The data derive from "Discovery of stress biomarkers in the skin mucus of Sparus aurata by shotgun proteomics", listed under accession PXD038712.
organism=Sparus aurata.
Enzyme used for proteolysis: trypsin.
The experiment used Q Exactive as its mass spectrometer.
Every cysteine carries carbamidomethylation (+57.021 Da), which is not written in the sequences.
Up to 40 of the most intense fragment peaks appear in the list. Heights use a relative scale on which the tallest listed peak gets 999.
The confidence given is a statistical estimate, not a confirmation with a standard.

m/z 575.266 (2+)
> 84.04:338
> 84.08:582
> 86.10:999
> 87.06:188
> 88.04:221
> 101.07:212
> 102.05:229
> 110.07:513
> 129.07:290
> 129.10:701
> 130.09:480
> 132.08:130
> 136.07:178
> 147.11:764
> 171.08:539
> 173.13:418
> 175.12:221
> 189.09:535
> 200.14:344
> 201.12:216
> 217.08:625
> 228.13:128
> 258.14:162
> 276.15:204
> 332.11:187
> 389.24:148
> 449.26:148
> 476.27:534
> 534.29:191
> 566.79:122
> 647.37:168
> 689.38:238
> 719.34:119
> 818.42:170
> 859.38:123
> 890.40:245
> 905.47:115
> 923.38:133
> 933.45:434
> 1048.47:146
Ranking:
1. TDDENVSLEK (0.99)
Monoisotopic mass: 1148.5197 Da
Matched intensity: 68%
Bonds covered: 8 of 9
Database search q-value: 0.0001
Neutral mass: 1148.517 Da
Stretches of unproven order: N5-V6
Annotated peaks:
> 84.04:338 = Imm-E-H2O
> 84.08:582 = Imm-K-NH3
> 86.10:999 = Imm-L/I
> 87.06:188 = Imm-N
> 88.04:221 = Imm-D
> 101.07:212 = unknown
> 102.05:229 = Imm-E
> 110.07:513 = unknown
> 129.07:290 = unknown
> 129.10:701 = y1-H2O
> 130.09:480 = y1-NH3
> 132.08:130 = unknown
> 136.07:178 = unknown
> 147.11:764 = y1
> 171.08:539 = unknown
> 173.13:418 = int(SL-CO)
> 175.12:221 = unknown
> 189.09:535 = a2
> 200.14:344 = unknown
> 201.12:216 = int(SL)
> 217.08:625 = b2
> 228.13:128 = unknown
> 258.14:162 = y2-H2O
> 276.15:204 = y2
> 332.11:187 = b3
> 389.24:148 = y3
> 449.26:148 = unknown
> 476.27:534 = y4
> 534.29:191 = unknown
> 566.79:122 = unknown
> 647.37:168 = unknown
> 689.38:238 = y6
> 719.34:119 = unknown
> 818.42:170 = y7
> 859.38:123 = unknown
> 890.40:245 = unknown
> 905.47:115 = unknown
> 923.38:133 = unknown
> 933.45:434 = y8
> 1048.47:146 = y9